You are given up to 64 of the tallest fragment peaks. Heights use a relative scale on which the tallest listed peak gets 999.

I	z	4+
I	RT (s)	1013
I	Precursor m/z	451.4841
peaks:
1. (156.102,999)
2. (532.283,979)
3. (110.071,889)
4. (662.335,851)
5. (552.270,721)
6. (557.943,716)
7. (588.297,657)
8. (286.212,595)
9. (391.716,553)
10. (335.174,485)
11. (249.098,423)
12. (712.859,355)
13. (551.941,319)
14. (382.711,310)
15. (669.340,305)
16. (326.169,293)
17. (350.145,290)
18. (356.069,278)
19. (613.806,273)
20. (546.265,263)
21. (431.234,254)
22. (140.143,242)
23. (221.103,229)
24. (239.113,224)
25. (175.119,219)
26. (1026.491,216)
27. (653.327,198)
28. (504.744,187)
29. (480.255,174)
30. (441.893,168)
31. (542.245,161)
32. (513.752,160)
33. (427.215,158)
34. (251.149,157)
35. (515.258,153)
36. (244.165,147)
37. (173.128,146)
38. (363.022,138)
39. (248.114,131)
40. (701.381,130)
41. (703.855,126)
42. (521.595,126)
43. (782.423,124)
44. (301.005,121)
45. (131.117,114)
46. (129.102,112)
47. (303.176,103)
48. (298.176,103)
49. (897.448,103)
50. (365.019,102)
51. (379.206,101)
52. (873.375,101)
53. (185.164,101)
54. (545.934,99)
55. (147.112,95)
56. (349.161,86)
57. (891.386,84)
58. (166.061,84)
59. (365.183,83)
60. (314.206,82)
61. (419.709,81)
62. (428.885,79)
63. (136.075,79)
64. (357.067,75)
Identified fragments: 110.071 is immonium H, 175.119 is y1, 221.103 is internal-HT-H2O, 239.113 is internal-HT, 251.149 is internal-LH, 298.176 is internal-PK[Lactyl], 303.176 is y2, 326.169 is y5-H2O^2, 335.174 is y5^2, 379.206 is b3, 382.711 is y6-H2O^2, 391.716 is y6^2, 427.215 is internal-PK[Lactyl]E, 431.234 is y3, 441.893 is y10^3, 480.255 is b4, 504.744 is y8-H2O^2, 513.752 is y8^2, 515.258 is y4-NH3, 532.283 is y4, 542.245 is internal-PK[Lactyl]ED, 613.806 is y9^2, 653.327 is y10-H2O^2, 662.335 is y10^2, 669.340 is y5, 703.855 is y11-H2O^2, 712.859 is y11^2, 782.423 is y6, 897.448 is y7, 1026.491 is y8
Top candidate: LQHTPK[Lactyl]EDLHTQQR
Estimated probability: 0.90
PTMs: lactylation on K6 | Elemental formula: C76H123N25O26 | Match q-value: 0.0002 | Protein: Probable cytochrome P450 49a1 (LOC113207095, A0A9C6XTY3) | Location: 292-305 | Measured neutral mass: 1801.907 Da | Residues the ladder does not order: L1-H3

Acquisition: The sample derives from Frankliniella sp. BIOUG14947-G11. The sample: material: whole insect; extract: anti-lactyllysine immunoaffinity enrichment. The proteins were cleaved with trypsin. These are HCD spectra acquired on Q Exactive HF.